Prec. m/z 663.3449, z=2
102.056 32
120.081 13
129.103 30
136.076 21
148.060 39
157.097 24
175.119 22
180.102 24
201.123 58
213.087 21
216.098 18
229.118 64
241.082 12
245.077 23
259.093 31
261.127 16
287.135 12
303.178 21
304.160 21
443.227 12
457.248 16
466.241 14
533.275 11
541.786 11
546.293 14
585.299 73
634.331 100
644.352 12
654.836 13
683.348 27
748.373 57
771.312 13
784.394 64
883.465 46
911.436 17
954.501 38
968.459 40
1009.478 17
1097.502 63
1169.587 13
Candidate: GVSQAVTHIEER
Match confidence: confident, 99%
Mods: none; Precursor neutral mass: 1324.675 Da; Stretches of unproven order: G1-V2, I9-E10
Ion assignments:
175.12 → y1 +R
304.16 → y2 +E
546.29 → y4 +IE
683.35 → y5 +H
784.39 → y6 +T
883.47 → y7 +V
954.50 → y8 +A
541.79 → y9^2+ +Q
1169.59 → y10 +S
585.30 → y10^2+
157.10 → b2 +GV
443.23 → b5 +SQA
287.14 → y2-NH3
533.28 → y9-NH3^2+
129.10 → a2
654.84 → prec-NH3^2+
102.06 → imm(E)

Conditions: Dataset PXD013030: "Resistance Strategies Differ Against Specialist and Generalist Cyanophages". Proteins were digested with trypsin. These are HCD spectra acquired on Q Exactive.